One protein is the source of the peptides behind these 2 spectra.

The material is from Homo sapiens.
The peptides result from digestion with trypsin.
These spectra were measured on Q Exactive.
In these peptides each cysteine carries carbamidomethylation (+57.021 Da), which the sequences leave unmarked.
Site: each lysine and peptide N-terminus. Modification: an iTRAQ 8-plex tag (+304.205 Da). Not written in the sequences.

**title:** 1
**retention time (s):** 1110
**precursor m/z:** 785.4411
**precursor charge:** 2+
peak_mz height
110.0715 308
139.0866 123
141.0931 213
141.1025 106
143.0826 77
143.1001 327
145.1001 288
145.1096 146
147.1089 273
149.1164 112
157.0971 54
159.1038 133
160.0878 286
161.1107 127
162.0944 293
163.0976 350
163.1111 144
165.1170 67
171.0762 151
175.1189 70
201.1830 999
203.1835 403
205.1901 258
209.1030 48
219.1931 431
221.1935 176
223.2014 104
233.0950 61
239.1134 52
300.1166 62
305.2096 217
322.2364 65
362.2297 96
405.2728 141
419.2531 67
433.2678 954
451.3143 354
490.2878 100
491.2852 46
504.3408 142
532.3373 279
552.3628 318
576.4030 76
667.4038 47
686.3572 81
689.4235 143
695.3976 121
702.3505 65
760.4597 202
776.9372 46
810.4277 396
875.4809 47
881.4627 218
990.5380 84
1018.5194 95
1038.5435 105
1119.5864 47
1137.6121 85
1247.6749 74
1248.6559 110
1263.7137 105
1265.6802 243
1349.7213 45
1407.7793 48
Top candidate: QVYDAHTK
How sure: 0.99
Annotated peaks:
imm(H): 110.0715
intact tag: 305.2096
a1+: 405.2728
b1+: 433.2678
y1+: 451.3143
a2+: 504.3408
b2+: 532.3373
y2+: 552.3628
a3+: 667.4038
y3+: 689.4235
b3+: 695.3976
y4+: 760.4597
prec-NH3++: 776.9372
b4+: 810.4277
y5+: 875.4809
b5+: 881.4627
b6+: 1018.5194
y6+: 1038.5435
y7+: 1137.6121

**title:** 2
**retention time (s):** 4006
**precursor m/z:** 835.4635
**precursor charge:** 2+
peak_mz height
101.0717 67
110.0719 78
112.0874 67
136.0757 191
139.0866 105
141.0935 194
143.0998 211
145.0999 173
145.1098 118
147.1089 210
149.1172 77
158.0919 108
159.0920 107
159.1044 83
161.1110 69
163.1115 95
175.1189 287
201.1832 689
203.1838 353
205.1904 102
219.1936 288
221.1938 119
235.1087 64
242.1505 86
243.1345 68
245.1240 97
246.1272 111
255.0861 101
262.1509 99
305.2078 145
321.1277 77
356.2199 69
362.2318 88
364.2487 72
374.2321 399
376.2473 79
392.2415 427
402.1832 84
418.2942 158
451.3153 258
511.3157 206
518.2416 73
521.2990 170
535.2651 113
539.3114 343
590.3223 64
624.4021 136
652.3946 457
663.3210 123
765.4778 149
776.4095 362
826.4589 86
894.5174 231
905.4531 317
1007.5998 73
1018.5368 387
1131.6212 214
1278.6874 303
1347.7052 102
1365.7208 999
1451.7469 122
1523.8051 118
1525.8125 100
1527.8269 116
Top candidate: SFLIEIQCISR
How sure: 0.99
Annotated peaks:
imm(Q): 101.0717
imm(R-NH3): 112.0874
y1-NH3+: 158.0919
y1+: 175.1189
IQ internal: 242.1505
IE internal: 243.1345
y2-NH3+: 245.1240
y2+: 262.1509
LIE internal: 356.2199
a1+: 364.2487
b1+: 392.2415
IQC internal: 402.1832
a2+: 511.3157
y4-NH3+: 518.2416
b2-H2O+: 521.2990
y4+: 535.2651
b2+: 539.3114
a3+: 624.4021
b3+: 652.3946
y5+: 663.3210
b4+: 765.4778
y6+: 776.4095
prec-H2O++: 826.4589
b5+: 894.5174
y7+: 905.4531
b6+: 1007.5998
y8+: 1018.5368
y9+: 1131.6212
y10+: 1278.6874

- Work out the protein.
  Caveolin-1 (CAV1, Q03135).

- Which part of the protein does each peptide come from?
  QVYDAHTK (40-47), SFLIEIQCISR (136-146).

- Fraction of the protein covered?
  They cover 11% of the protein, 19 of its 178 residues.